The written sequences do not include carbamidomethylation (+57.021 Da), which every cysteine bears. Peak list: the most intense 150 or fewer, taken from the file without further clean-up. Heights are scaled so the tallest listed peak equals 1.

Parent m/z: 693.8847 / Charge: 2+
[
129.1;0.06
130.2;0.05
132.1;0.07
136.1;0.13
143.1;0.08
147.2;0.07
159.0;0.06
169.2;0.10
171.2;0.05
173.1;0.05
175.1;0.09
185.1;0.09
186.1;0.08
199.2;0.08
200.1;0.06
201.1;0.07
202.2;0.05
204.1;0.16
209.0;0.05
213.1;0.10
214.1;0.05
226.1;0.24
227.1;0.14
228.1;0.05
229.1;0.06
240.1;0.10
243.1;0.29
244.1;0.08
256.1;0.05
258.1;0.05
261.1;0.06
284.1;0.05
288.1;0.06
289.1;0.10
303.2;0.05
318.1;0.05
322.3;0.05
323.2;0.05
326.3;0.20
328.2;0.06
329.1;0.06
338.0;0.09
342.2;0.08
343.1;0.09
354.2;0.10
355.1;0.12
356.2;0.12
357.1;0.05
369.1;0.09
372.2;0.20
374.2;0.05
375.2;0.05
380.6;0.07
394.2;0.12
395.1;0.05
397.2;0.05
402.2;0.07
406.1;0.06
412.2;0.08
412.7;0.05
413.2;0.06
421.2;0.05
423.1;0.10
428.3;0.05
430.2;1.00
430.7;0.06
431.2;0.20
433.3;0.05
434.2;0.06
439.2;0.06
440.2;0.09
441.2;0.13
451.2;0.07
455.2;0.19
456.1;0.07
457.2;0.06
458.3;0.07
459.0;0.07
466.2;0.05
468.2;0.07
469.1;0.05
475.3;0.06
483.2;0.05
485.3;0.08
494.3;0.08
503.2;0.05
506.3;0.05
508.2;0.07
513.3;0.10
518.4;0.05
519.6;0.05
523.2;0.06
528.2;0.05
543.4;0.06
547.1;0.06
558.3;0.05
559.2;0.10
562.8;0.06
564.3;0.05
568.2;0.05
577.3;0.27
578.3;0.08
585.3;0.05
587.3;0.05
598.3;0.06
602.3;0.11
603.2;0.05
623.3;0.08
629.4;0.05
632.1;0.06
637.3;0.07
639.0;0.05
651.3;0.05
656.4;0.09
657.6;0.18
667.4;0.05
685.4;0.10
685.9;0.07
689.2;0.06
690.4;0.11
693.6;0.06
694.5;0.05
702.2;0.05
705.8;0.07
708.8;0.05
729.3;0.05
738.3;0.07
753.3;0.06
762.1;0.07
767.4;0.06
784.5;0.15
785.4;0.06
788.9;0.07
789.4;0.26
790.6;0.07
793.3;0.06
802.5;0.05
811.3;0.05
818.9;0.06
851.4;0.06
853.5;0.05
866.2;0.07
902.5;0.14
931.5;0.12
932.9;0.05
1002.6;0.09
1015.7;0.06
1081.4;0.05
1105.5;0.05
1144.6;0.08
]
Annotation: 129.1 [y1-H2O], 204.1 [y2], 226.1 [b2-NH3], 243.1 [b2], 354.2 [b3-H2O], 355.1 [b3-NH3], 372.2 [b3], 412.2 [y4-H2O], 430.2 [y4], 468.2 [b4-NH3], 485.3 [b4], 577.3 [y5], 578.3 [y5+i], 598.3 [b5], 690.4 [y6], 789.4 [y7], 902.5 [y8], 1015.7 [y9], 1144.6 [y10]
Sequence: NQEILVLFPEGK
Posterior probability: 99%
Explained intensity: 27%
Protein: Phospholipid/glycerol acyltransferase (Tery_2597, Q111N0)
Protein positions: 129-140
Neutral mass: 1385.755 Da
Residues whose order the peaks leave open: N1-Q2, P9-E10, G11-K12

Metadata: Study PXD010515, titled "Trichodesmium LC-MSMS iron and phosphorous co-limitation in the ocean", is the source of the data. The sample originates from Trichodesmium erythraeum IMS101. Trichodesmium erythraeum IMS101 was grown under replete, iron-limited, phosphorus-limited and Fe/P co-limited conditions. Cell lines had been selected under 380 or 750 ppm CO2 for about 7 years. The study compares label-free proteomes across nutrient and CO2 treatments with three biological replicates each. Sample details: strain: IMS101. Digested with trypsin. The data come from Orbitrap Fusion. MS2 resolution: low (0.5 m/z tolerance).